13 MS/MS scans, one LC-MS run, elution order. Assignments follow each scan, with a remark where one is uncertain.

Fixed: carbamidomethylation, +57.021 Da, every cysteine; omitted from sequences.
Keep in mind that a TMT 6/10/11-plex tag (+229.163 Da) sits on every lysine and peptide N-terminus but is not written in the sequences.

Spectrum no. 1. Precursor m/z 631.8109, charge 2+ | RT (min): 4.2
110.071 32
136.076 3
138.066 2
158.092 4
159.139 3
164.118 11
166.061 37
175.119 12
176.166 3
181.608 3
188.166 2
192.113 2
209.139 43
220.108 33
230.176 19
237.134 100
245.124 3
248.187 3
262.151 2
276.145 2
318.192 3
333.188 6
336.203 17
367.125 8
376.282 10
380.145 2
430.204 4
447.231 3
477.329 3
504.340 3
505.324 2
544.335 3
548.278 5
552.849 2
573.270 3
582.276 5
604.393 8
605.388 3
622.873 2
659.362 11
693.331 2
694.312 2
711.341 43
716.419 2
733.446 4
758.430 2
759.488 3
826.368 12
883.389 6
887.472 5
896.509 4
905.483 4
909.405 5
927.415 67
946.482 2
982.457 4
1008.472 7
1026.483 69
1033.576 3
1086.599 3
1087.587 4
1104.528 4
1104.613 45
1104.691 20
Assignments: -
Possible sequences: unknown

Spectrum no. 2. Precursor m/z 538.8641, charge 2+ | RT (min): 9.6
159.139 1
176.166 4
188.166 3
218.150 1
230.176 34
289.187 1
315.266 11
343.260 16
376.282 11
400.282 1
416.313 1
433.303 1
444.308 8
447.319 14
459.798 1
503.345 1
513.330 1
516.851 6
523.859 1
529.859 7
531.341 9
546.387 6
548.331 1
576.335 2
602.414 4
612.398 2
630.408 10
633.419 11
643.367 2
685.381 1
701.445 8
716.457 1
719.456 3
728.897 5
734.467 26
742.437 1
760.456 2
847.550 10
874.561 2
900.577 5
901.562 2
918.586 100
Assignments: -
Possible sequences: unknown

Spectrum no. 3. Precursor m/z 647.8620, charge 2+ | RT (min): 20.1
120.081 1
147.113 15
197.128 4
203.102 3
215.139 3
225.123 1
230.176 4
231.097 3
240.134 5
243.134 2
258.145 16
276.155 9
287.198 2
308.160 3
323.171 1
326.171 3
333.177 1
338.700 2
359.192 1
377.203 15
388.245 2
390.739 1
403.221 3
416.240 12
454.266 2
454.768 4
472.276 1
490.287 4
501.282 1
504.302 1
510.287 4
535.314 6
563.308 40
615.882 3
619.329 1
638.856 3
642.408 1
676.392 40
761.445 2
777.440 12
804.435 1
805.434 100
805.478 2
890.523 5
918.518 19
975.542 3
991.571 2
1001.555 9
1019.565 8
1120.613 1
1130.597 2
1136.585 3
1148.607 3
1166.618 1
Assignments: -
Possible sequences: none found

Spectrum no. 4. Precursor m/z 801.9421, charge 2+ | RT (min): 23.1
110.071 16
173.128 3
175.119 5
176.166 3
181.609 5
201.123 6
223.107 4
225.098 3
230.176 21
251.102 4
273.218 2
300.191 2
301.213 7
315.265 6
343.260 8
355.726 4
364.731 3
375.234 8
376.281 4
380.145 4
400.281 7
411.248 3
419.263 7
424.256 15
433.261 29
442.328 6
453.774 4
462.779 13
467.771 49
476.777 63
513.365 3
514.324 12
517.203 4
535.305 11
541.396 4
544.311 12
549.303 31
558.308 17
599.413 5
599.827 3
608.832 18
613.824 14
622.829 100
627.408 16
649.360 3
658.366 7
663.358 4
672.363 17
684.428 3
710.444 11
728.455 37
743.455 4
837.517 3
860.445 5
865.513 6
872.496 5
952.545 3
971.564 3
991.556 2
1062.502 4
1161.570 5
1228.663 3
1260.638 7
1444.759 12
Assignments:
301.21 b1 +A
400.28 b2 +V
514.32 b3 +N
627.41 b4 +I
728.46 b5 +T
865.51 b6 +H
433.26 b6 2+
952.55 b7 +S
476.78 b7 2+
558.31 b8 2+ +Y
622.83 b9 2+ +E
672.36 b10 2+ +V
710.44 b5-H2O
424.26 b6-H2O 2+
467.77 b7-H2O 2+
549.30 b8-H2O 2+
613.82 b9-H2O 2+
663.36 b10-H2O 2+
273.22 a1
599.41 a4
837.52 a6
223.11 internal SY-CO
225.10 internal HS
251.10 internal SY
380.15 internal SYE
517.20 internal HSYE
110.07 H immonium
Possible sequences:
1. AVNITHSYEVVAA 90%

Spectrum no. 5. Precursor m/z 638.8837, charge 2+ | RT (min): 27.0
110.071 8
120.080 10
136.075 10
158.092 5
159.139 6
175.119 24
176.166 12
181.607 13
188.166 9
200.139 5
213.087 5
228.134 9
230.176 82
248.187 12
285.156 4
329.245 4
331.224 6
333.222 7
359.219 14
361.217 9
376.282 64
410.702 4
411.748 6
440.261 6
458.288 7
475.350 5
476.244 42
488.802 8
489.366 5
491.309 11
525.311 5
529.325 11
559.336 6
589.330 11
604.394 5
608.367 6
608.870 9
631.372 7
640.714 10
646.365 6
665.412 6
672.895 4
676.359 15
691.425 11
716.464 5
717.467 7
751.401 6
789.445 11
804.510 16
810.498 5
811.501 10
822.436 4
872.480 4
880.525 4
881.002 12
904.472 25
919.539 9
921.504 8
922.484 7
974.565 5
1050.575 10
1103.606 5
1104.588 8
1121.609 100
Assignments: -
Possible sequences: unassigned

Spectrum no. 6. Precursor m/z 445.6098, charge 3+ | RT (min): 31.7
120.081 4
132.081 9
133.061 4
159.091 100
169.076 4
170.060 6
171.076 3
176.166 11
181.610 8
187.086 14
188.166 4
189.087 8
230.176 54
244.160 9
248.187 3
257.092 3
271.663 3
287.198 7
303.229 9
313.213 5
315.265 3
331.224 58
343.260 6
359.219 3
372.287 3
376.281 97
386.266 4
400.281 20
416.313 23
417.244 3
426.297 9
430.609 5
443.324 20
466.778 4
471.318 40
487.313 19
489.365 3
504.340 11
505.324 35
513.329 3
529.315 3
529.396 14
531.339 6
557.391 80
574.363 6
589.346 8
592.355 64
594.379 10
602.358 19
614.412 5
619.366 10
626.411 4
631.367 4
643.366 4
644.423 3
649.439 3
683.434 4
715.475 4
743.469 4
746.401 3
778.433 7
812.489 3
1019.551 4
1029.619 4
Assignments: -
Possible sequences: unassigned

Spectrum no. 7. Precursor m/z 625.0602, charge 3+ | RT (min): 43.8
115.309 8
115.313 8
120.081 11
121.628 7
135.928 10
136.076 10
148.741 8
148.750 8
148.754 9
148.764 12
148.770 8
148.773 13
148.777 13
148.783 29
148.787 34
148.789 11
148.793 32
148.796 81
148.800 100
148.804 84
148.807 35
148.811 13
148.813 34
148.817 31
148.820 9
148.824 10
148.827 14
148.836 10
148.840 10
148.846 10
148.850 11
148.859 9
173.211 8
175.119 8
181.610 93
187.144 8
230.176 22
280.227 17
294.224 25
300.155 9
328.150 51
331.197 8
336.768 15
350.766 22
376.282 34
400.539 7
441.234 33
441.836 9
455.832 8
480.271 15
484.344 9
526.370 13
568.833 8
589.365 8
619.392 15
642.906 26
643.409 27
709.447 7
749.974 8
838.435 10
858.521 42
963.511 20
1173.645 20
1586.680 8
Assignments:
175.12 y1 +R
589.37 y5
963.51 y9
1173.65 y11 +PL
294.22 b1 2+ +K
350.77 b2 2+ +I
455.83 b4 2+ +PL
484.34 b5 2+ +G
642.91 b8 2+ +TTD
749.97 b10 2+ +IT
619.39 p-NH3 3+
643.41 b8 2+ isotope
Possible sequences:
1. KIPLGTTDITLSR 75%

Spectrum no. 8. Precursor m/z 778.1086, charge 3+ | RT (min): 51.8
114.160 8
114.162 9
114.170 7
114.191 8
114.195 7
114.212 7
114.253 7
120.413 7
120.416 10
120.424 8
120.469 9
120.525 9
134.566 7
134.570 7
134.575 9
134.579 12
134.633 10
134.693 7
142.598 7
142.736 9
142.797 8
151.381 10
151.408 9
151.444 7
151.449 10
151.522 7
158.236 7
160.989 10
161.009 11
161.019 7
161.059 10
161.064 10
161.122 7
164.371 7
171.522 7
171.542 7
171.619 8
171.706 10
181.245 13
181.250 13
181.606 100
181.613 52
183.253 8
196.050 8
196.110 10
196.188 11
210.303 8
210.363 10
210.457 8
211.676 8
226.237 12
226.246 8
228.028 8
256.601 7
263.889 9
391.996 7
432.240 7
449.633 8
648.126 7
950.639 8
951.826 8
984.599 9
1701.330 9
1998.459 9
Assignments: -
Possible sequences: not identified

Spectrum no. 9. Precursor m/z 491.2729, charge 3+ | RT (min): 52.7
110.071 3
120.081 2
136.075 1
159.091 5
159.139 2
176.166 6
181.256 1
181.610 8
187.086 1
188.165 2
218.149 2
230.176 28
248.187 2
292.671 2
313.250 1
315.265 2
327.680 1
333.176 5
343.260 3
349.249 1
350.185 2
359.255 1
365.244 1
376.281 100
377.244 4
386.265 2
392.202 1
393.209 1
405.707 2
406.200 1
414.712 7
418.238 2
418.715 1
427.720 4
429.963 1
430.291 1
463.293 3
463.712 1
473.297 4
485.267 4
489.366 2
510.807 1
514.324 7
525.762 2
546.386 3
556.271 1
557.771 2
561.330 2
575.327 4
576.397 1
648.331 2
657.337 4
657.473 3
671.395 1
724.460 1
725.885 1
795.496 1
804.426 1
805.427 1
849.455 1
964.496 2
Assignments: -
Possible sequences: no confident match

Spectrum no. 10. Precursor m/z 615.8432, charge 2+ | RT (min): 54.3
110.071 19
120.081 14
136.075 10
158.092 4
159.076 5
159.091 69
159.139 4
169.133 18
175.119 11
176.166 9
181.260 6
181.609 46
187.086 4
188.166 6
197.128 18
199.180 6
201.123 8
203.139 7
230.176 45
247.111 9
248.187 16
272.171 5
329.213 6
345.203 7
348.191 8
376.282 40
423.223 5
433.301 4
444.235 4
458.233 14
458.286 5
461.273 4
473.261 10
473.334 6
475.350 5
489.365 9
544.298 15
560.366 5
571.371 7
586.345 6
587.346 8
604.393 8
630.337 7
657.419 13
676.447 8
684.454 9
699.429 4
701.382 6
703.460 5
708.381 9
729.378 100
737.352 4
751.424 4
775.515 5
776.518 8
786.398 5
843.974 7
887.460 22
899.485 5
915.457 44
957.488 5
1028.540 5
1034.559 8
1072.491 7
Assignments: -
Possible sequences: unidentified

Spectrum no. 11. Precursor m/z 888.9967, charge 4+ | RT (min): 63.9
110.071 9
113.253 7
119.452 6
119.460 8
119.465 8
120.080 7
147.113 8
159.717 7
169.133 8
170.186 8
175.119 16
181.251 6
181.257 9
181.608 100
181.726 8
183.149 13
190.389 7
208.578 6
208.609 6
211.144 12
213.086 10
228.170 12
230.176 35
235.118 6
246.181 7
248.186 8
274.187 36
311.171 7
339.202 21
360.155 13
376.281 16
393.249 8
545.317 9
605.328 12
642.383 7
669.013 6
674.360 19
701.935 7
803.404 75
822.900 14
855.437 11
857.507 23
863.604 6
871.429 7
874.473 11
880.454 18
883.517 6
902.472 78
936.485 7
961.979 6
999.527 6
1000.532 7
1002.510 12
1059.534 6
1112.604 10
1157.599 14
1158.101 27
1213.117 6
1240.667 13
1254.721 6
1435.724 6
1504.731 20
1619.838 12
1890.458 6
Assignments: -
Possible sequences: none found

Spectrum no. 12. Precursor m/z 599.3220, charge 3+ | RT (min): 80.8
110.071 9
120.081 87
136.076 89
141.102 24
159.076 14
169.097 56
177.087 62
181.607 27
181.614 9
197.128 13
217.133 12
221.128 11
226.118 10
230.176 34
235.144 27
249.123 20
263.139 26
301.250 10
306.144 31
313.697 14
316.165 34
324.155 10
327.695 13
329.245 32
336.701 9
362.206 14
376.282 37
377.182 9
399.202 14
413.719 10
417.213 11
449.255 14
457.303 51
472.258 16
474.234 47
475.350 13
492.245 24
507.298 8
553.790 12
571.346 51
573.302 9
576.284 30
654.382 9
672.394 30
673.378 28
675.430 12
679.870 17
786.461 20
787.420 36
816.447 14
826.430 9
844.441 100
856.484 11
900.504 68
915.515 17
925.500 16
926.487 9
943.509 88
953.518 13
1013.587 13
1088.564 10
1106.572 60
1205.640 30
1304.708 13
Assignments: -
Possible sequences: unidentified

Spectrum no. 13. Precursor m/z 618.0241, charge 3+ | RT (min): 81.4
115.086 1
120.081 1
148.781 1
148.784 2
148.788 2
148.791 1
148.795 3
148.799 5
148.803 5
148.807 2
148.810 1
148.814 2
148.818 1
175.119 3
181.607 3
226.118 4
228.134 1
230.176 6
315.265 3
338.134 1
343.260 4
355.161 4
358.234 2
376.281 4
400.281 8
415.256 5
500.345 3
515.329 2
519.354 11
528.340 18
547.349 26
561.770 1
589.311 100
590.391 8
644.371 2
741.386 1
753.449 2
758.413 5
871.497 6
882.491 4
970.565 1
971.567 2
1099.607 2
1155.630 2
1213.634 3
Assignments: -
Possible sequences: unknown

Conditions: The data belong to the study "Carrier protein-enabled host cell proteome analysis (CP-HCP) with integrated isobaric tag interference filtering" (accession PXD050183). Taxon: Escherichia coli. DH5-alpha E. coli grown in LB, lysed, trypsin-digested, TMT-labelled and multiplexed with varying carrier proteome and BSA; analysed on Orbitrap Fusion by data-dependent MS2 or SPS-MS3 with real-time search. Experimental condition: strain: DH5-alpha; material: cell lysate digest; medium: LB broth. Enzymatic digestion was performed using trypsin. Instrument and fragmentation method: Orbitrap Fusion, HCD.